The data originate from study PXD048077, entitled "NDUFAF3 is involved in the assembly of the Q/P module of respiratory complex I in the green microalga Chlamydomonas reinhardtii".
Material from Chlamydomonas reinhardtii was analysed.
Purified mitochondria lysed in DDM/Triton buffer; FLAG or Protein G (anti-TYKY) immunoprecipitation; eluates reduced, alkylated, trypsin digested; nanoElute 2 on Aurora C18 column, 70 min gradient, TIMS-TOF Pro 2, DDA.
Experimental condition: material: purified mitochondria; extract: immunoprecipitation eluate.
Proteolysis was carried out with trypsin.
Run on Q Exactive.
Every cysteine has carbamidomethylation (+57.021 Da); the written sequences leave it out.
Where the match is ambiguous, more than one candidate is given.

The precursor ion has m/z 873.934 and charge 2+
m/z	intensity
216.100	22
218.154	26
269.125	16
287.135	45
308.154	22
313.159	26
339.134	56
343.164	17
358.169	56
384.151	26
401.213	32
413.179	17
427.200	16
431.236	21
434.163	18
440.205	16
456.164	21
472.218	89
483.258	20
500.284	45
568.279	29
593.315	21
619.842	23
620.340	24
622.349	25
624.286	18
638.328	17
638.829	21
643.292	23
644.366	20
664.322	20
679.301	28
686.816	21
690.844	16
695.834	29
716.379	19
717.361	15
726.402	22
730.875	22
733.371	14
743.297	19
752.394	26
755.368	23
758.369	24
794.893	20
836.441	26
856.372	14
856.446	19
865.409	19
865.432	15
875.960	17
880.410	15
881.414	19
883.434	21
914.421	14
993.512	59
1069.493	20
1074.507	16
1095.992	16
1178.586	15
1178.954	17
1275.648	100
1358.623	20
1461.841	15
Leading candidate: SQAANPNAIMESMALAK
Assignment confidence: 0.99
PTMs: none | Calculated monoisotopic mass: 1745.8440 Da | Matched intensity: 34% | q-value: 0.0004 | Source protein: Central pair complex 1 (CPC1, Q6J4H1) | Residues: 158-174 | Taxon: Chlamydomonas reinhardtii
Fragment annotation: 216.100 -> b2, 218.154 -> y2, 269.125 -> b3-18, 287.135 -> b3, 358.169 -> b4, 472.218 -> b5, 620.340 -> y6, 638.328 -> y12^2, 638.829 -> y12^2 M+1, 730.875 -> y14^2, 865.409 -> precursor-17^2, 880.410 -> y8, 993.512 -> y9, 1178.586 -> y11, 1275.648 -> y12